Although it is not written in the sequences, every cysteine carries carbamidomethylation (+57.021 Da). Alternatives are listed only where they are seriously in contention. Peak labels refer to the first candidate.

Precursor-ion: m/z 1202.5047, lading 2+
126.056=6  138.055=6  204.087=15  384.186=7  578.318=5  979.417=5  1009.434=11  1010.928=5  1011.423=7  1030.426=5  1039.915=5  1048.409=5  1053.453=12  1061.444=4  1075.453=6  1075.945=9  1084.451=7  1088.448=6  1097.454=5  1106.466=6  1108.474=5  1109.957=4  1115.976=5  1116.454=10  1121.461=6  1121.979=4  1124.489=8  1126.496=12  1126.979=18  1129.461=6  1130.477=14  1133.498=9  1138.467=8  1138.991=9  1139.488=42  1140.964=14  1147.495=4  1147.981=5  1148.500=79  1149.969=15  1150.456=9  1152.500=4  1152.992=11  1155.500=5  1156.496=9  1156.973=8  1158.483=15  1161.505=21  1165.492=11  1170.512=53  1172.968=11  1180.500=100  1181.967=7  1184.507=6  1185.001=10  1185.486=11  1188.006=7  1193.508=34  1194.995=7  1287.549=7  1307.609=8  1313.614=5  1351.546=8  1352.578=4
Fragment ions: [(384.19, "b(4)"), (578.32, "y(6)"), (1010.93, "y(21)²⁺"), (1011.42, "y(21)²⁺ iso1"), (1061.44, "y(22)²⁺"), (1109.96, "y(23)-NH3²⁺"), (1152.50, "y(11)-NH3"), (1158.48, "y(24)-NH3²⁺"), (1170.51, "precursor-CH4SO²⁺"), (1193.51, "precursor-H2O²⁺"), (1313.61, "y(13)")]
Peptide: APNTPASGANGDGSM[+15.9949]SQTQSGSTVK + a calcium ion in place of two protons (+37.947 Da) (site open)
ID confidence: possible, 40%
Competing matches: something else - possible, 60%

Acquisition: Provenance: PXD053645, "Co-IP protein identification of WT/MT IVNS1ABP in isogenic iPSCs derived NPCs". The sample was obtained from Homo sapiens. For digestion, trypsin was used. Fragmentation was carried out by HCD, with LTQ Orbitrap Elite as the instrument.